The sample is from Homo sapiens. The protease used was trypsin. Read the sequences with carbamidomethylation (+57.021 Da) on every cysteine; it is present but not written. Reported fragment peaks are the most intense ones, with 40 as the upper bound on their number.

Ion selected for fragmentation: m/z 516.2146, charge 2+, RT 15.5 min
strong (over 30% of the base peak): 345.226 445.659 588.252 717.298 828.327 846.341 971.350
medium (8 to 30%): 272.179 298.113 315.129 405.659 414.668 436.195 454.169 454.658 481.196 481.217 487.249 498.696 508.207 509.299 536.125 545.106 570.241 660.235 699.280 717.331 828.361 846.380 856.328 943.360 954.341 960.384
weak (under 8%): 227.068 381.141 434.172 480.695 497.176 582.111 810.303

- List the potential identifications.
  - ANEEY[Phospho]GLR, probability 99%

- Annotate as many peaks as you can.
  345.226,y3
588.252,y4
717.298,y5
846.341,y6
960.384,y7
480.695,y7^2+
315.129,b3
570.241,y4-H2O
699.280,y5-H2O
828.327,y6-H2O
414.668,y6-H2O^2+
943.360,y7-NH3

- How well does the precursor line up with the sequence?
  The error is +2.5 ppm relative to the theoretical m/z of 516.2133.

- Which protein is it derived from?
  Tight junction protein 2 (TJP2, Q9UDY2), residues 315 to 322.

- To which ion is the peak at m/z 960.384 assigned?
  m/z 960.384 is y7: the last 7 residues (NEEYGLR), charge 1+.

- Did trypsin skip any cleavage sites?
  Missed cleavages: none.